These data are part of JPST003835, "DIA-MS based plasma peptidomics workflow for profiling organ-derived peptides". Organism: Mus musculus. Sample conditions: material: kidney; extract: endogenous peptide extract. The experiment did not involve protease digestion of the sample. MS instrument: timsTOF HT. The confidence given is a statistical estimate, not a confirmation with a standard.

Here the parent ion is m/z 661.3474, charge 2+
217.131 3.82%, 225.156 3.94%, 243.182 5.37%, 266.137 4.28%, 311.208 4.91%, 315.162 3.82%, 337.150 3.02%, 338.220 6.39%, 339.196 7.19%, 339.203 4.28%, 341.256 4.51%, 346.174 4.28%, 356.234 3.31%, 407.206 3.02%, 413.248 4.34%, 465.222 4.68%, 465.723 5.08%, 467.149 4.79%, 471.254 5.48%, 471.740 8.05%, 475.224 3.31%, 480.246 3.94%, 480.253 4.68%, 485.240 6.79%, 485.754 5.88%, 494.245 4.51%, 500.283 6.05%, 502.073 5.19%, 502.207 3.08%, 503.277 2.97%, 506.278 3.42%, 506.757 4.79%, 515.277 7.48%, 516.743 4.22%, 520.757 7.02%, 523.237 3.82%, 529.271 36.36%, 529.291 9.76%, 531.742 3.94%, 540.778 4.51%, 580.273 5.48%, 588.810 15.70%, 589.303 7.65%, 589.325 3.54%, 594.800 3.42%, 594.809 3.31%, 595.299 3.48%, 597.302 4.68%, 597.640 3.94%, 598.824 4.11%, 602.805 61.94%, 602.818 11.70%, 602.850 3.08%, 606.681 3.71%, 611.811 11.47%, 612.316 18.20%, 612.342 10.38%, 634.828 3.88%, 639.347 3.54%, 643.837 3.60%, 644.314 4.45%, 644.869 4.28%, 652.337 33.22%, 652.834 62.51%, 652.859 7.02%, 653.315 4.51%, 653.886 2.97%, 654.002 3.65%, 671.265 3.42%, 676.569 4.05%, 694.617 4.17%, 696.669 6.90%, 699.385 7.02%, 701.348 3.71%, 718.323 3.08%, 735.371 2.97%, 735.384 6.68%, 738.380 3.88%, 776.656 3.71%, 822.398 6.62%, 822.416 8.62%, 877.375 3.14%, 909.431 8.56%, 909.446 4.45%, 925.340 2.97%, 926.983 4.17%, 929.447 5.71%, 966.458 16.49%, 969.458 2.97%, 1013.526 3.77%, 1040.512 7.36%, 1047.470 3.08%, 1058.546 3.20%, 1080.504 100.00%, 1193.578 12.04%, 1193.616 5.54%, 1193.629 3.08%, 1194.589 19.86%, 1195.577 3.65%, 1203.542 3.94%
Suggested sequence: KINGSSNREAFV (secure, 99%)
Modifications: none
Calculated monoisotopic mass: 1320.6786 Da
Share of listed intensity explained: 50%
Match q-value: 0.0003
Organism: Mus musculus
Order not fixed by the main ion series: R8-A10
Explained peaks: 1080.50 (y10), 652.83 (precursor-NH3²⁺), 602.81 (b11²⁺), 529.27 (b10²⁺), 652.34 (precursor-H2O²⁺), 966.46 (y9), 1193.58 (y11), 822.42 (y7), 1040.51 (b10-NH3), 520.76 (b10-NH3²⁺), 485.24 (b9-NH3²⁺), 735.38 (y6), 338.22 (b3-H2O), 500.28 (b5), 597.30 (y11²⁺), 909.45 (y8), 413.25 (b4), 339.20 (b3-NH3), 225.16 (b2-NH3), 531.74 (y10-H2O²⁺), 701.35 (b7), 356.23 (b3), 475.22 (y9-NH3²⁺), 969.46 (b9-NH3)